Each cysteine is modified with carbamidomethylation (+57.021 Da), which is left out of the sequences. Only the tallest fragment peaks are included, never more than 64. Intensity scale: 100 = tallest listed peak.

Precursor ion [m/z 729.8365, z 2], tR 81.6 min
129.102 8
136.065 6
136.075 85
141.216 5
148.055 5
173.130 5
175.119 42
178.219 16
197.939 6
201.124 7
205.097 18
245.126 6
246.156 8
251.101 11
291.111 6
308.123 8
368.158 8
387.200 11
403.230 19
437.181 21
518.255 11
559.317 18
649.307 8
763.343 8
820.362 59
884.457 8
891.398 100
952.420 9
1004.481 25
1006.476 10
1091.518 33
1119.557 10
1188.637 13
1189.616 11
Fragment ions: y1 (175.119); y3 (403.230); y4 (518.255); y6 (763.343); y7 (820.362); y8 (891.398); y9 (1004.481); y10 (1091.518); b2 (205.097); b3 (368.158); b4-18 (437.181); internal-SI-28 (173.130); internal-SI (201.124); internal-YS (251.101); internal-GYS (308.123); imm Y (136.075)
Assignment: FGYSIAGNMDLDR [99%]
Monoisotopic mass: 1457.6609 Da
Precursor error: -1.7 ppm
Share of listed intensity explained: 74%
Backbone bonds with an ion: 9 of 12
From protein: Integrin alpha-6 (ITGA6, P23229)
Termini: one end was not made by the enzyme

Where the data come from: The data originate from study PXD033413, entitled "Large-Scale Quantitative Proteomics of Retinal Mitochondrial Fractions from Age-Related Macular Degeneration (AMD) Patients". This sample is of Homo sapiens origin. Proteolytic enzyme: trypsin. The peptides were measured on Orbitrap Fusion Lumos.